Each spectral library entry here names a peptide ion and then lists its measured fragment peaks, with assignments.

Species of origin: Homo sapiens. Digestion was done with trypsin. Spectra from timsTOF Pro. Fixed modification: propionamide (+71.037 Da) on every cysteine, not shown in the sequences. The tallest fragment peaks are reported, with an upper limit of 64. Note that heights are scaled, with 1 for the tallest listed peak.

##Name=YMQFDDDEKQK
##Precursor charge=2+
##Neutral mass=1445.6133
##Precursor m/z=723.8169
Peak m/z | Intensity | ion
----- | ----- | -----
214.090 | 0.15 | 
219.120 | 0.16 | 
223.086 | 0.13 | 
258.150 | 0.15 | y2-NH3
267.118 | 0.62 | a2
275.174 | 0.39 | y2
295.113 | 0.15 | b2
337.149 | 0.17 | 
338.145 | 0.18 | 
349.186 | 0.13 | 
386.200 | 0.15 | int. EKQ
387.199 | 0.15 | 
392.145 | 0.20 | 
405.166 | 0.17 | b3-H2O
484.169 | 0.15 | 
500.239 | 0.14 | 
519.250 | 0.13 | 
532.314 | 0.26 | y4
537.288 | 0.19 | 
567.758 | 0.47 | y9-H2O²⁺
568.165 | 0.16 | 
576.762 | 0.26 | y9²⁺
577.274 | 0.34 | 
578.270 | 0.17 | 
594.201 | 0.19 | 
598.258 | 0.20 | 
620.299 | 0.19 | 
625.254 | 0.21 | 
625.269 | 0.13 | 
630.792 | 0.15 | 
630.806 | 0.28 | 
633.792 | 0.20 | 
642.277 | 0.36 | y10²⁺
642.289 | 0.18 | 
642.791 | 0.24 | 
643.269 | 0.16 | 
648.350 | 0.13 | 
661.254 | 0.13 | 
669.745 | 0.18 | 
685.269 | 0.26 | b5
688.820 | 0.22 | 
692.335 | 0.27 | 
696.830 | 0.16 | 
697.828 | 0.43 | 
703.839 | 0.21 | 
715.335 | 0.44 | 
740.408 | 0.16 | 
741.403 | 0.18 | 
749.297 | 0.14 | 
751.295 | 0.16 | 
755.393 | 0.17 | 
763.363 | 0.13 | 
792.336 | 0.14 | 
813.421 | 0.13 | 
827.450 | 0.13 | 
877.389 | 0.76 | y7
878.350 | 0.13 | 
945.429 | 0.23 | 
964.382 | 0.16 | 
980.438 | 0.47 | 
1024.452 | 1.00 | y8
1087.478 | 0.15 | 
1152.514 | 0.40 | y9
1261.588 | 0.14 | 
END
ID confidence: 99%